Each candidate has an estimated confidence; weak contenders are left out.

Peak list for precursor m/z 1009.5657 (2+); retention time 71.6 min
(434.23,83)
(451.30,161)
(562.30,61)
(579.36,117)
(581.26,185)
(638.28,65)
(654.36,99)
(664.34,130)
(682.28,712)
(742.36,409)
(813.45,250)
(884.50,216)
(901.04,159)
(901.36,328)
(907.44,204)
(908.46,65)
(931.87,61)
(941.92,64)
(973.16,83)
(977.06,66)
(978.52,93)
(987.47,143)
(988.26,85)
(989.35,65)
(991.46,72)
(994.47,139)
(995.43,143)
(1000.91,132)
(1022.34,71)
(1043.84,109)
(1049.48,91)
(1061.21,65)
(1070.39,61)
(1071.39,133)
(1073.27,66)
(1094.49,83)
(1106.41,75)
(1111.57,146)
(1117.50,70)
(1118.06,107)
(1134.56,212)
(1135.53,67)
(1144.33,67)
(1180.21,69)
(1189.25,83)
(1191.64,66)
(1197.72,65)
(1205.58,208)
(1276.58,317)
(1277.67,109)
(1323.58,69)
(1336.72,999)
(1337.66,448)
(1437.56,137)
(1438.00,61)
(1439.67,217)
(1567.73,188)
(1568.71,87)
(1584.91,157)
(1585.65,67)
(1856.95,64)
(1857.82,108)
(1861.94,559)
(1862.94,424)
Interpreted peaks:
451.30,y1+
579.36,y2+
742.36,y3+
813.45,y4+
884.50,y5+
1111.57,y7+
1336.72,y9+
1584.91,y11+
434.23,b1+
581.26,b2+
682.28,b3+
907.44,b5+
1134.56,b7+
1205.58,b8+
1276.58,b9+
1439.67,b10+
1567.73,b11+
562.30,y2-NH3+
994.47,y6-H2O+
995.43,y6-NH3+
1094.49,y7-NH3+
664.34,b3-H2O+
1117.50,b7-NH3+
654.36,a3+
978.52,a6+
908.46,b5+ 13C
1135.53,b7+ 13C
1277.67,b9+ 13C
1337.66,y9+ 13C
1568.71,b11+ 13C
Candidate: (tmtpro)-EFTPQVQAAYQK(tmtpro)
Confidence: 0.99
Theoretical neutral mass: 2017.1130 Da | Precursor error: +1.9 ppm | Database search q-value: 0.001

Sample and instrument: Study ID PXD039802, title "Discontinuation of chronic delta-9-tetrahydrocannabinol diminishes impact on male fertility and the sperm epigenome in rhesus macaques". This sample is of Macaca mulatta origin. The digestion used trypsin. Which instrument? Orbitrap Fusion. Fragment tolerance: 0.5 m/z.